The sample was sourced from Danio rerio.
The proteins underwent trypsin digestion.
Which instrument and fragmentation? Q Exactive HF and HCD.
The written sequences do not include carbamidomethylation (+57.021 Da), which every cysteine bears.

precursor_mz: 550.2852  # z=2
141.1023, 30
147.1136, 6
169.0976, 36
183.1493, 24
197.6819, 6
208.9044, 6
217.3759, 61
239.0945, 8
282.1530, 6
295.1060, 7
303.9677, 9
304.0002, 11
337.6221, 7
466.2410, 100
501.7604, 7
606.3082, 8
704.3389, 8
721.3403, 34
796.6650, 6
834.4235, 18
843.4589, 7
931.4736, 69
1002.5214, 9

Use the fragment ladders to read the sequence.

Precursor neutral mass is 1098.556 Da (m/z 550.2852, charge state 2+).

Stepping through the y ions from the C-terminus, beginning from water plus a proton (19.018):
y1 147.1136: +128.0958 = K
y 606.3082: +459.1946 = an unassigned stretch
y 721.3403: +115.0321 = D
y 834.4235: +113.0832 = L/I
y 931.4736: +97.0501 = P
y 1002.5214: +71.0478 = A
Beyond the last y ion, up to the whole peptide (MH+): 97.04 = P

That gives PAPLD<gap 459.1946>K; these steps do not settle the rest. L = Leu or Ile.

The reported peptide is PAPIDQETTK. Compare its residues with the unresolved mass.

459.1946 Da is QETT, whose residues add up to 459.197.
The whole peptide comes to 1098.556 Da, against 1098.556 measured.

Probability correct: 99%
Peak labels: {"147.1136": "y_1", "606.3082": "y_5", "721.3403": "y_6", "834.4235": "y_7", "931.4736": "y_8", "466.2410": "y_8++", "1002.5214": "y_9", "501.7604": "y_9++", "169.0976": "b_2", "141.1023": "a_2"}